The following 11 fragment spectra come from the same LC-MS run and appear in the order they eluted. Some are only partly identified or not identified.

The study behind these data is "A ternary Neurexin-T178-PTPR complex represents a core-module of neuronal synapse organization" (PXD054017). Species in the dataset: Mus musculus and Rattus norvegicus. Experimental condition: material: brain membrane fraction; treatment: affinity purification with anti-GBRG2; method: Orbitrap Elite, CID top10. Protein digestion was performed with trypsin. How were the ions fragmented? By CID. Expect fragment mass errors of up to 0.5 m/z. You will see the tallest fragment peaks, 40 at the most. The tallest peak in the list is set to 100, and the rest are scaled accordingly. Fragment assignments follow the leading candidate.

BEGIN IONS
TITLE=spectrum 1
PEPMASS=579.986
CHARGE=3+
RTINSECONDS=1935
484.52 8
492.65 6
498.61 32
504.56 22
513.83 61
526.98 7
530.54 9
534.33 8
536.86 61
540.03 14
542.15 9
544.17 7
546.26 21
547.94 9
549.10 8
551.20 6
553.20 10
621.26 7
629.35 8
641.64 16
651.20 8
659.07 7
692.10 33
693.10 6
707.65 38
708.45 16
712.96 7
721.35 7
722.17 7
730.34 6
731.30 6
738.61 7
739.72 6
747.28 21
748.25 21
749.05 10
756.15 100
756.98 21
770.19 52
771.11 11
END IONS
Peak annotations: y8^2 484.52, y13^2 756.15, b9^2 498.61
Sequences that fit: {"LLQTGQ(deam)EKPRPGAWR": "40%", "LLQ(deam)TGQEKPRPGAWR": "40%"}

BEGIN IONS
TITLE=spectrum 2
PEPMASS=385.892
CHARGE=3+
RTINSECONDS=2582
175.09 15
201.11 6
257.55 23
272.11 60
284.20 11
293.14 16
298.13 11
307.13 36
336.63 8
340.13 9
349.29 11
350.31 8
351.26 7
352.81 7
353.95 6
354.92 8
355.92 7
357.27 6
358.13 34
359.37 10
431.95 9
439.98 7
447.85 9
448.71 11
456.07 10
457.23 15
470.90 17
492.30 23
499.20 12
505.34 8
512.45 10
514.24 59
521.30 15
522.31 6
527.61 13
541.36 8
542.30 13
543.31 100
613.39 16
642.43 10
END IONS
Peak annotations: y4 543.31, y4^2 272.11, y5 +V 642.43, b5 514.24, b6 +V 613.39, b6^2 307.13, b9^2 +PWL 505.34, b8-H2O^2 439.98, b5^2 or y6^3 257.55
Sequences that fit: {"(fo)-RGSGKVPWLK": "40%", "RGSGK(fo)VPWLK": "25%", "RGS(fo)GKVPWLK": "25%"}

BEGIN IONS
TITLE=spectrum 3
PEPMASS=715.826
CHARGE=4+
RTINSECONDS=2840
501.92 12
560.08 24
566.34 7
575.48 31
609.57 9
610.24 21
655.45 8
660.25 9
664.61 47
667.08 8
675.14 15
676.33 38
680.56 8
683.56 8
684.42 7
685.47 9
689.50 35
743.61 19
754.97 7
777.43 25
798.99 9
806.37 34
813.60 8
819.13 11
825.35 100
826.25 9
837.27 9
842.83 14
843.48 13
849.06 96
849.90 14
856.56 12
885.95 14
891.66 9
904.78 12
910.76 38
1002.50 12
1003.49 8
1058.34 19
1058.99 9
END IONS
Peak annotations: y9 1002.50, y9^2 501.92, y10^2 +F 575.48, y13^2 +PFD 754.97, y14^2 +Q 819.13, y22^3 806.37, y23^3 +G 825.35, y24^3 +A 849.06, y25^3 +Q 891.66, y26^3 +G 910.76, b16^2 798.99, b17^2 +D 856.56, y10-H2O^2 566.34, y9 isotope 1003.49
Sequences that fit: {"MGQAGST(-h2o)ISNSHAQPFDFPDDSQNAKK": "25%", "MGQAGSTISNS(-h2o)HAQPFDFPDDSQNAKK": "25%", "MGQAGSTIS(-h2o)NSHAQPFDFPDDSQNAKK": "25%", "MGQAGS(-h2o)TISNSHAQPFDFPDDSQNAKK": "10%"}

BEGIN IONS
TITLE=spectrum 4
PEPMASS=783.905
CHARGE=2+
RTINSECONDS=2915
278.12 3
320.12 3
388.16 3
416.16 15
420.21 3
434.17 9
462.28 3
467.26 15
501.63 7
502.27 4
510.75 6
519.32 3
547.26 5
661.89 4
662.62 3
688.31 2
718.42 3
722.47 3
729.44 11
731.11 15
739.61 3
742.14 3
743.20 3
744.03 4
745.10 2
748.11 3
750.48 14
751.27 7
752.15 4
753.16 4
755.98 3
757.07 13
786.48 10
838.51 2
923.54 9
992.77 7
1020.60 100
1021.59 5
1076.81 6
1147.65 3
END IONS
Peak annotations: y4 420.21, y7 +PIV 729.44, y8 +G 786.48, y9 +H 923.54, y9^2 462.28, y10 +P 1020.60, y10^2 510.75, b2 +(fo)-QY 320.12, b3 +N 434.17, b4 +I 547.26, b7 +PHG 838.51, b10 +PIV 1147.65, y5-NH3 502.27, b3-H2O 416.16, y10 isotope 1021.59
Sequences that fit: {"(fo)-QYNIPHGPIVGSTR": "85%"}
Intensity explained: 58%
Bonds covered: 7 of 13
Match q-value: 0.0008
Order not fixed by the main ion series: Q1-Y2, P8-V10, G11-R14

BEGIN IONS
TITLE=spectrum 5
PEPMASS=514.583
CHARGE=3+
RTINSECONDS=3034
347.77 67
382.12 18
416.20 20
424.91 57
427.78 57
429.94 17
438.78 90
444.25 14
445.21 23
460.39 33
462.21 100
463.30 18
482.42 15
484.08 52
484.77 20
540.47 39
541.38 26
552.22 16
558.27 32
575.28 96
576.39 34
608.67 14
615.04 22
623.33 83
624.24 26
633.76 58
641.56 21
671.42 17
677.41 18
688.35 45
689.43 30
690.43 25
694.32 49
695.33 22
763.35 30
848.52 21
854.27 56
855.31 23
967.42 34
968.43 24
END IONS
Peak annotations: y4 462.21, y5 +L 575.28, y6 +L 688.35, y7 +C(cam) 848.52, y7^2 424.91, y8^2 +A 460.39, b5 552.22, b6 +A 623.33, b7 +A 694.32, b7^2 347.77, b8 +C(cam) 854.27, b8^2 427.78, b9 +L 967.42, b9^2 484.08, b12^2 +LNS 641.56, y4-H2O 444.25, y4-NH3 445.21, y6-NH3 671.42, y7-NH3^2 or y7-H2O^2 416.20, y4 isotope 463.30, y5 isotope 576.39, b6 isotope 624.24, b7 isotope 695.33, b8 isotope 855.31, b9 isotope 968.43
Sequences that fit: {"(fo)-HTLDGAAC(cam)LLNSNK": "65%", "HT(fo)LDGAAC(cam)LLNSNK": "15%"}

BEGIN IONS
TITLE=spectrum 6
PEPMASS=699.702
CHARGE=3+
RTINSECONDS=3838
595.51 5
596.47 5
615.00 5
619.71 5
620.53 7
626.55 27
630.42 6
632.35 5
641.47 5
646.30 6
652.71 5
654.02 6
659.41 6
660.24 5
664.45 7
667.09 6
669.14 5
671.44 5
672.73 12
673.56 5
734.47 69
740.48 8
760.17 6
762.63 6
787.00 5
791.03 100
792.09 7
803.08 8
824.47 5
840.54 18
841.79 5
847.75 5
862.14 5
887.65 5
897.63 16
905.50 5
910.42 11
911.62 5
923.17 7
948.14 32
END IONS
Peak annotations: y5 641.47, y6 +V 740.48, y8 +GI 910.42, y14^2 734.47, y15^2 +L 791.03, y16^2 +V 840.54, y17^2 +N 897.63, y18^2 +T 948.14, b6 630.42, y18-H2O^3 626.55, y8 isotope 911.62
Sequences that fit: {"TTTNVLGD(cam)SLGAGIVEHLSR": "65%"}

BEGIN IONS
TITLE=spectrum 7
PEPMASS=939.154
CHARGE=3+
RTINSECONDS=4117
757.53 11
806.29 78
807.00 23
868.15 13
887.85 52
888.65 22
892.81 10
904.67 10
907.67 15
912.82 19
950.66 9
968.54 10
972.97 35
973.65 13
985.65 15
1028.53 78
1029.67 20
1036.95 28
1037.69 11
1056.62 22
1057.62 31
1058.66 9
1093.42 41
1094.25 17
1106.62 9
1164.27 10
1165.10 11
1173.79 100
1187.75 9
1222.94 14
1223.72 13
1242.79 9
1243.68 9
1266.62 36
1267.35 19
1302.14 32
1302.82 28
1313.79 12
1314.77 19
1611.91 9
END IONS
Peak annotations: y9 1028.53, y11 +S(fo)V 1242.79, y12 +A 1313.79, y14^2 +TV 757.53, y15^2 +P 806.29, y16^2 +Y 887.85, y18^2 +IG 972.97, y19^2 +Q 1036.95, y20^2 +L 1093.42, y22^2 +VC(cam) 1222.94, y23^2 +S 1266.62, y24^2 +A 1302.14, b9 985.65, b12 +GYP 1302.82, y21-H2O^2 1164.27, b9-NH3 968.54, b11-H2O 1187.75, y9 isotope 1029.67, y11 isotope 1243.68
Sequences that fit: {"NVASVC(cam)LQIGYPTVAS(fo)VPHSIINGYK": "60%", "NVASVC(cam)LQIGYPTVASVPHS(fo)IINGYK": "20%"}

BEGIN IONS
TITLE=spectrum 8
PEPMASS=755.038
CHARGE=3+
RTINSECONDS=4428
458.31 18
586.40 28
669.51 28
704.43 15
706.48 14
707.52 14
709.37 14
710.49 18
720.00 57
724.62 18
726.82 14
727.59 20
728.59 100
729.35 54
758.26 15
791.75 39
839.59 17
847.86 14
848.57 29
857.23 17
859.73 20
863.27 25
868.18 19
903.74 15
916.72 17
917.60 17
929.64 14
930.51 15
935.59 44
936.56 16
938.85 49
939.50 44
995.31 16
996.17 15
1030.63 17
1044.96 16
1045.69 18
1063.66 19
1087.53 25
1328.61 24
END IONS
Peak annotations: y4 458.31, y5 +Q 586.40, y7 +WY 935.59, y8 +Q 1063.66, y14^2 868.18, b9 1087.53, b11 +LQ 1328.61, b13^2 +WY 839.59, b14^2 +Q 903.74, b15^2 +A 938.85, b17^2 +LV 1044.96, y7-H2O 917.60, y7 isotope 936.56
Sequences that fit: {"(fo)-SREQTVQDDLQWYQALVR": "75%", "S(fo)REQTVQDDLQWYQALVR": "10%"}

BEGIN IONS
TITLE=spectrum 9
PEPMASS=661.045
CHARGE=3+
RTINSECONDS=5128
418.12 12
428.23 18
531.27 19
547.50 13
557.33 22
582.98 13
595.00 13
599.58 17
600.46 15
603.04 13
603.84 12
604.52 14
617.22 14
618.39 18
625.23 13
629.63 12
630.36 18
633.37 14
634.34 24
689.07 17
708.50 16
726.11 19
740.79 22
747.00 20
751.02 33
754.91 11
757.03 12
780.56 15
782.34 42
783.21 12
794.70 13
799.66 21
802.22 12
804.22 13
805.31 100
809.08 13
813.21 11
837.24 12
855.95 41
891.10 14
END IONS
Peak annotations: y4 428.23, y5 +E 557.33, y13^2 726.11, y14^2 +L 782.34, y15^2 +F 855.95, b3 +(fo)-EIF 418.12, b4 +L 531.27, b14^2 813.21, b5 or y11^2 618.39
Sequences that fit: {"(fo)-EIFLSQPILLELEAPLK": "40%"}

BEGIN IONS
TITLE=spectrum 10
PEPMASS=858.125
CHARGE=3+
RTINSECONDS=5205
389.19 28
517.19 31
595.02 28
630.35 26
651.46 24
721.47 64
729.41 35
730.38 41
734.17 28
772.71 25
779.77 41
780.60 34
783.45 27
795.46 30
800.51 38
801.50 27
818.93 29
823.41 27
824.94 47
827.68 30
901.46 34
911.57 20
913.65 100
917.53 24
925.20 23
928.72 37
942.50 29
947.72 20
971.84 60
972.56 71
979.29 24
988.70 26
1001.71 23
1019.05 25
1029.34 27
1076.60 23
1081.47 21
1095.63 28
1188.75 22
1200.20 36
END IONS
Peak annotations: y3 +DVR 389.19, y4 +Q 517.19, y5 +L 630.35, y6 +V 729.41, y7 +A 800.51, y8 +T 901.46, b7 734.17, b11^2 595.02, b12^2 +L 651.46, b14^2 +SA 730.38, b15^2 +V 779.77, b19^2 971.84, y7-NH3 783.45, y10-H2O 1095.63, b14-H2O^2 721.47, b18-H2O^2 913.65
Sequences that fit: {"(fo)-GGFKNTTPDELLSAVLTAVLQDVR": "30%"}

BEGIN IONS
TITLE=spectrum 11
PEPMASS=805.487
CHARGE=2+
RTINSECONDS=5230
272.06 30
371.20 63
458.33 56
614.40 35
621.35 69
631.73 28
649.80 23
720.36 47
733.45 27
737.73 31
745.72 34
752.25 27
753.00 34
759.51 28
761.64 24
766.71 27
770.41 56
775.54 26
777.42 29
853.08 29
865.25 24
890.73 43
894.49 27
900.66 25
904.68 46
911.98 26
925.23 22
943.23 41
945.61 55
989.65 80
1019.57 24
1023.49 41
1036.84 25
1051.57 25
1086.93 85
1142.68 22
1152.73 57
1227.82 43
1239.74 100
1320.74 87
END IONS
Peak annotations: y2 +PR 272.06, y3 +V 371.20, y4 +S 458.33, y5 +Y 621.35, y6 +V 720.36, y8 +AL 904.68, y11 +PLI 1227.82, y11^2 614.40, y12^2 +A 649.80, b8 777.42, b9 +L 890.73, b10 +V 989.65, b11 +Y 1152.73, b12 +S 1239.74, b8-H2O 759.51, b13-H2O 1320.74
Sequences that fit: {"(fo)-AVLAPLIALVYSVPR": "85%"}
Intensity explained: 52%
Bonds covered: 9 of 14
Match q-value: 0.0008
Order not fixed by the main ion series: A1-L3, P5-I7, P14-R15